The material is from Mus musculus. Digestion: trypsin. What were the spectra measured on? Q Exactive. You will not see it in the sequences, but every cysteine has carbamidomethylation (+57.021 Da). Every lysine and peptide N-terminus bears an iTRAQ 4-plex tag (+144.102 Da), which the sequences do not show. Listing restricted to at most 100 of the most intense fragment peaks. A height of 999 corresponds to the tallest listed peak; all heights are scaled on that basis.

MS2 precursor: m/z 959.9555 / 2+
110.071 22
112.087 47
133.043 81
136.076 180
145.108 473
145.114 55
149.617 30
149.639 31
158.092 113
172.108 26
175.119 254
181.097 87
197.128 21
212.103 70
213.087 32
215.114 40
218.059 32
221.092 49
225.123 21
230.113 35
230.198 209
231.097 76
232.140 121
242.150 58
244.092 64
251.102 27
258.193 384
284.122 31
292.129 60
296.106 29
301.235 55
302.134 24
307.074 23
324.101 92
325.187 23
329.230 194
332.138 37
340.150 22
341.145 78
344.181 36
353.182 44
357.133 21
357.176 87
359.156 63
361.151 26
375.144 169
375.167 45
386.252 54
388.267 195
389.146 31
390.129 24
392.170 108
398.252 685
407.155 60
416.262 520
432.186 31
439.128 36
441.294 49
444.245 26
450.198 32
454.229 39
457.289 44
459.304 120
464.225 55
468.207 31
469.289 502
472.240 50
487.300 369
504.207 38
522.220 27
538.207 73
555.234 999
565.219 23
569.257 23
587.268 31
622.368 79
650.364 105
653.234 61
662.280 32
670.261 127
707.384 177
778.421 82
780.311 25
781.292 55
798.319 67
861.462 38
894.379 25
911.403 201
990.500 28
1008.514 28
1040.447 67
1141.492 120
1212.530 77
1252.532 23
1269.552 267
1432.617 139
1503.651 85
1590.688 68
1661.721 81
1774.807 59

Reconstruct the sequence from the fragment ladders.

From precursor m/z 959.9555 and charge 2+, the neutral mass comes to 1917.896 Da.

Beginning at water plus a proton (19.018), read the y ions from the C-terminus:
y1 175.119: +156.101 = R
y2 232.140: +57.021 = G
y3 392.170: +160.030 = C(+57.02)
y4 555.234: +163.064 = Y
y5 670.261: +115.027 = D
y6 798.319: +128.058 = Q
y7 911.403: +113.084 = L/I
y8 1040.447: +129.044 = E
y9 1141.492: +101.045 = T
y10 1212.530: +71.038 = A
y11 1269.552: +57.022 = G
y12 1432.617: +163.065 = Y
y13 1503.651: +71.034 = A
y14 1590.688: +87.037 = S
y15 1661.721: +71.033 = A
Going from the last y ion to the whole peptide (MH+): 257.18 = L/I with the terminal +144.10

For the b series, read from the N-terminus and start from a proton (1.007):
b1 258.193: +257.186 = L/I with the terminal +144.10
b2 329.230: +71.037 = A
b3 416.262: +87.032 = S
b4 487.300: +71.038 = A
b5 650.364: +163.064 = Y
b6 707.384: +57.020 = G
b7 778.421: +71.037 = A
b9 1008.514: +230.093 = maybe E + T, or M + V; order not shown

The matching sequence is LASAYGATELQDYCGR, which has a calculated mass of 1917.901 Da. The steps do not tell L from I, so the letters chosen there are not shown by the ladders.

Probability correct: 99%
Annotated peaks: 112.087 (imm(R-NH3)), 133.043 (imm(C(cam))), 136.076 (imm(Y)), 145.108 (tag ion), 158.092 (y1-NH3), 175.119 (y1), 212.103 (internal ASA-H2O), 213.087 (internal TE-H2O), 215.114 (y2-NH3), 218.059 (internal CG), 221.092 (internal YG), 230.113 (internal ASA), 230.198 (a1), 231.097 (internal TE), 232.140 (y2), 242.150 (internal LQ), 244.092 (internal QD), 258.193 (b1), 284.122 (internal ATE-H2O), 292.129 (internal AYG), 296.106 (internal YC-CO), 301.235 (a2), 302.134 (internal ATE), 324.101 (internal YC), 329.230 (b2), 344.181 (internal TEL), 357.176 (internal LQD), 359.156 (internal GATE), 375.144 (y3-NH3), 388.267 (a3), 392.170 (y3), 398.252 (b3-H2O), 407.155 (internal QDY), 416.262 (b3), 439.128 (internal DYC), 459.304 (a4), 469.289 (b4-H2O), 472.240 (internal TELQ), 487.300 (b4), 538.207 (y4-NH3), 555.234 (y4), 622.368 (a5), 650.364 (b5), 653.234 (y5-NH3), 670.261 (y5), 707.384 (b6), 778.421 (b7), 780.311 (y6-H2O), 781.292 (y6-NH3), 798.319 (y6), 861.462 (b8-H2O), 894.379 (y7-NH3), 911.403 (y7), 990.500 (b9-H2O), 1008.514 (b9), 1040.447 (y8), 1141.492 (y9), 1212.530 (y10), 1252.532 (y11-NH3), 1269.552 (y11), 1432.617 (y12), 1503.651 (y13), 1590.688 (y14), 1661.721 (y15)